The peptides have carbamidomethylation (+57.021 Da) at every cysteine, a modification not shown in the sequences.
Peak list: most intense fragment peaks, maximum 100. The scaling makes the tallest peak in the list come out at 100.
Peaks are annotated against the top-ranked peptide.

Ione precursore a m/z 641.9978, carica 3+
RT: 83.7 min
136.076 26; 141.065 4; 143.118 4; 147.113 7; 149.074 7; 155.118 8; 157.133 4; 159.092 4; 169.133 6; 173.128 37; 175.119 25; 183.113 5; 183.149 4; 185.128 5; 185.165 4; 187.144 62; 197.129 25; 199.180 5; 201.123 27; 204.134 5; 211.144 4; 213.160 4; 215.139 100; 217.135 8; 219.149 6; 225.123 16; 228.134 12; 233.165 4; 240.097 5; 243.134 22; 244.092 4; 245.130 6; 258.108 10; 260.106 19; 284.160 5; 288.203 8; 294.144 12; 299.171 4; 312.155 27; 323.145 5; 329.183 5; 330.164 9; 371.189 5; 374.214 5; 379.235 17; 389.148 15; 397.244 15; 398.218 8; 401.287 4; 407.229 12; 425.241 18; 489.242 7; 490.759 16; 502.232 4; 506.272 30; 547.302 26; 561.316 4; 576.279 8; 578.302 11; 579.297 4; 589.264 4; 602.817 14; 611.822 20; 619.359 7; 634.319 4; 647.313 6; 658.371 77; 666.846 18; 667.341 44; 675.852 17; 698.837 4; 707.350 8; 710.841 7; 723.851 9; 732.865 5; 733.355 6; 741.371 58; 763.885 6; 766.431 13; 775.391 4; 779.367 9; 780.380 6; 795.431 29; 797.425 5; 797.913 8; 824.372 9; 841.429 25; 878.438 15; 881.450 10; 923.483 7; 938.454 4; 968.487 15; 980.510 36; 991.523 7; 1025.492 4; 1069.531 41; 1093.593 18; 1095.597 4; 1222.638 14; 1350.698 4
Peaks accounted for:
175.119,y1
288.203,y2
401.287,y3
561.316,y4
658.371,y5
795.431,y6
398.218,y6(2+)
923.483,y7
980.510,y8
490.759,y8(2+)
1093.593,y9
547.302,y9(2+)
1222.638,y10
611.822,y10(2+)
1350.698,y11
675.852,y11(2+)
741.371,y12(2+)
797.913,y13(2+)
841.429,y14(2+)
243.134,b2
330.164,b3
602.817,y10-H2O(2+)
666.846,y11-H2O(2+)
667.341,y11-NH3(2+)
732.865,y12-NH3(2+)
225.123,b2-H2O
312.155,b3-H2O
425.241,b4-H2O
215.139,a2
173.128,int. LS-CO
183.113,int. LS-H2O
201.123,int. LS
217.135,int. IM-CO
240.097,int. QE-H2O
245.130,int. IM
258.108,int. QE
260.106,int. MQ
299.171,int. LGQ
323.145,int. GQH
389.148,int. MQE
502.232,int. IMQE
Sequence: ELSIMQELGQHPCIIR
Reliability: firm
Chemical formula: C82H138N24O25S2
Theoretical neutral mass: 1922.9706 Da
Error: +0.5 ppm
Intensity explained: 60%
Backbone bonds with an ion: 14 of 15
Protein match: Kinase, CMGC GSK (GL50803_0017625, A8BW38)
Location: 68-83
Measured neutral mass: 1922.972 Da
Stretches of unproven order: E1-L2

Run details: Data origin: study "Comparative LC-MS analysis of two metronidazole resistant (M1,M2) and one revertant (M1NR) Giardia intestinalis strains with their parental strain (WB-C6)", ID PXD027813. The origin of the sample is Giardia lamblia ATCC 50803. The sample: material: trophozoite cells; medium: TYI-S-33; strain: WB-C6; genotype: parental, metronidazole sensitive. Digestion protease: trypsin. The mass spectrometer used was Q Exactive Plus, with HCD as the fragmentation method.